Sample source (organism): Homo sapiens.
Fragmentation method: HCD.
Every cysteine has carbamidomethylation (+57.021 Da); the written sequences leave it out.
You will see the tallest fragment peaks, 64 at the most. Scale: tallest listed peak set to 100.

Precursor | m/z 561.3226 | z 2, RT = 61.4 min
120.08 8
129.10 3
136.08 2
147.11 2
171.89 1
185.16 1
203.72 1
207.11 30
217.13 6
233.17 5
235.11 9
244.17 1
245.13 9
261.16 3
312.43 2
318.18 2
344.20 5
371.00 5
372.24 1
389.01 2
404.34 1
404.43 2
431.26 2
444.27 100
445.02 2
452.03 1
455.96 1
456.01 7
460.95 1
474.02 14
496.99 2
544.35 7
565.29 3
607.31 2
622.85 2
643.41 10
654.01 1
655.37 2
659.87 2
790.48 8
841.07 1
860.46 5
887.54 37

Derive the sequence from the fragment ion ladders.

In neutral form, the 2+ precursor at m/z 561.3226 has a mass of 1120.631 Da.

The y-ion series, read from the C-terminus, with a start of 19.018 (water plus a proton):
y1 147.11: +128.09 = K
y3 318.18: +171.07 = a gap consistent with G + N
y4 431.26: +113.08 = L/I
y5 544.35: +113.09 = L/I
y6 643.41: +99.06 = V
y7 790.48: +147.07 = F
y8 887.54: +97.06 = P
Intact peptide (MH+) less the final y ion: 234.10 = a gap consistent with A + Y, or F + S, or H + P

Combined: [234.10]PFVLL[171.07]K. These steps give only the mass of each gap. L stands for leucine or isoleucine, which have the same mass.

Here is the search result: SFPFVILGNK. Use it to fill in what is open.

234.10 Da is SF, whose residues add up to 234.100.
171.07 Da is GN, whose residues add up to 171.064.
The peptide's calculated mass is 1120.628 Da.

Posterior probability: 0.99
Labelled peaks:
* 147.11 = y1
* 318.18 = y3
* 431.26 = y4
* 544.35 = y5
* 643.41 = y6
* 790.48 = y7
* 887.54 = y8
* 444.27 = y8++
* 235.11 = b2
* 129.10 = y1-H2O
* 207.11 = a2
* 217.13 = int. FP-CO
* 245.13 = int. FP
* 344.20 = int. PFV
* 120.08 = imm(F)